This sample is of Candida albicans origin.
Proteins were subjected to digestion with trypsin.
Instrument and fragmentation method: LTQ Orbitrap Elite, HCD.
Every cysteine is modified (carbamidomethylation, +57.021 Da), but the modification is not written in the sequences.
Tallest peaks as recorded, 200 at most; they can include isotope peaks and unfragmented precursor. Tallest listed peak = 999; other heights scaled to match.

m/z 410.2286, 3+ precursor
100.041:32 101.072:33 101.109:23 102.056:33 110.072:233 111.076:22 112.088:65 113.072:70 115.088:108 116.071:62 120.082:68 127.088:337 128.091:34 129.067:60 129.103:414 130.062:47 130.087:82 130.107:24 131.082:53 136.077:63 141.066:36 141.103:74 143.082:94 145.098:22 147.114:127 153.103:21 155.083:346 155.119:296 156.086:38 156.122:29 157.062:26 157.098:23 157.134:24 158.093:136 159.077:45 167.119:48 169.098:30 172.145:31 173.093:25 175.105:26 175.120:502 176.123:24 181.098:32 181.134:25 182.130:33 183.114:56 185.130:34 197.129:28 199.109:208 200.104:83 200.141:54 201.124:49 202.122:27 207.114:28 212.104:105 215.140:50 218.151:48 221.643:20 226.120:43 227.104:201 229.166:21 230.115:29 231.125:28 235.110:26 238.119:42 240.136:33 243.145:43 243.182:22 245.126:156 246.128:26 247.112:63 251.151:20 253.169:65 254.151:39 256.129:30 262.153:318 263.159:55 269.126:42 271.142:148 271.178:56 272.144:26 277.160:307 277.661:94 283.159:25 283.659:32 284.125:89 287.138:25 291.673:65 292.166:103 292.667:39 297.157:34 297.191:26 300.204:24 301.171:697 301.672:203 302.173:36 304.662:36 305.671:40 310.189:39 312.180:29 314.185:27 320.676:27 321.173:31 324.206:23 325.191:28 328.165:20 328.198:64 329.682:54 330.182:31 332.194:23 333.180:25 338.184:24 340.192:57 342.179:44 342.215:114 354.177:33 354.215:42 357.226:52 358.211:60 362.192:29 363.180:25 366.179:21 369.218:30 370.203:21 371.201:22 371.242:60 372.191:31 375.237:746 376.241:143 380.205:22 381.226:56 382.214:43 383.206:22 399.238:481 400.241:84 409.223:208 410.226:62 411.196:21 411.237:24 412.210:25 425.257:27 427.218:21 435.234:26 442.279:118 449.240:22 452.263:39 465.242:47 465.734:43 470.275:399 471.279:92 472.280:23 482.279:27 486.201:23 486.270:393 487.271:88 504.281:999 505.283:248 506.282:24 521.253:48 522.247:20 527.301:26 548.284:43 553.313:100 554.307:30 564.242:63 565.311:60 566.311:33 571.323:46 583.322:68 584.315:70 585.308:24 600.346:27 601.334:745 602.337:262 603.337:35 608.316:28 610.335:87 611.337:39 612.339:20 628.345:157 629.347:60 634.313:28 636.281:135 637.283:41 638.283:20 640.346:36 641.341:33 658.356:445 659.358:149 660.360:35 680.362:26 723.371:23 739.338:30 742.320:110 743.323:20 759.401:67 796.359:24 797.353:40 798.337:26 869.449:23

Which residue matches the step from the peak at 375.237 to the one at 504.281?
Taking the difference yields 129.044, in agreement with glutamate (E), residue mass 129.043.

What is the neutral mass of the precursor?
Neutral mass: 1227.664 Da; formula: (m/z − 1.00728) × 3.

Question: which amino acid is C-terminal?
R, that is, arginine.

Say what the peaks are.
175.12  y1
262.15  y2
375.24  y3
504.28  y4
601.33  y5
301.17  y5++
658.36  y6
329.68  y6++
759.40  y7
380.21  y7++
200.14  b2
271.18  b3
342.22  b4
399.24  b5
470.28  b6
571.32  b7
628.35  b8
158.09  y1-NH3
245.13  y2-NH3
357.23  y3-H2O
358.21  y3-NH3
486.27  y4-H2O
583.32  y5-H2O
292.17  y5-H2O++
640.35  y6-H2O
320.68  y6-H2O++
371.20  y7-H2O++
869.45  y9-H2O
435.23  y9-H2O++
182.13  b2-H2O
183.11  b2-NH3
253.17  b3-H2O
254.15  b3-NH3
127.09  b3-H2O++
324.21  b4-H2O
325.19  b4-NH3
381.23  b5-H2O
382.21  b5-NH3
452.26  b6-H2O
553.31  b7-H2O
277.16  b7-H2O++
610.34  b8-H2O
305.67  b8-H2O++
101.11  a1
172.15  a2
243.18  a3
371.24  a5
442.28  a6
600.35  a8
410.23  precursor+++
101.07  AG-CO internal
115.09  AA-CO internal
129.07  AG internal
131.08  TG-CO internal
141.07  TG-H2O internal
143.08  AA internal
145.10  AT-CO internal
155.08  GP internal
159.08  TG internal
173.09  AT internal
199.11  PE-CO internal
200.10  AAG internal
201.12  LS internal
212.10  GAT-H2O internal
227.10  PE internal
230.12  GAT internal
238.12  TGP-H2O internal
256.13  TGP internal
271.14  AAAG internal
284.13  GPE internal
287.14  GATG internal
427.22  PELS internal
102.06  immonium E
112.09  immonium R-NH3
156.09  GP internal 13C
176.12  y1 13C
246.13  y2-NH3 13C
263.16  y2 13C
272.14  AAAG internal 13C
277.66  b7-H2O++ 13C
292.67  y5-H2O++ 13C
301.67  y5++ 13C
302.17  y5++ 13C2
330.18  y6++ 13C
376.24  y3 13C
400.24  b5 13C
471.28  b6 13C
472.28  b6 13C2
487.27  y4-H2O 13C
505.28  y4 13C
506.28  y4 13C2
602.34  y5 13C
603.34  y5 13C2
611.34  b8-H2O 13C
612.34  b8-H2O 13C2
629.35  b8 13C
659.36  y6 13C
660.36  y6 13C2

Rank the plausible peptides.
KAAAGATGPELSR, firm

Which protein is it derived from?
Lipid-binding protein (PIL1, A0A1D8PDD1), residues 44 to 56.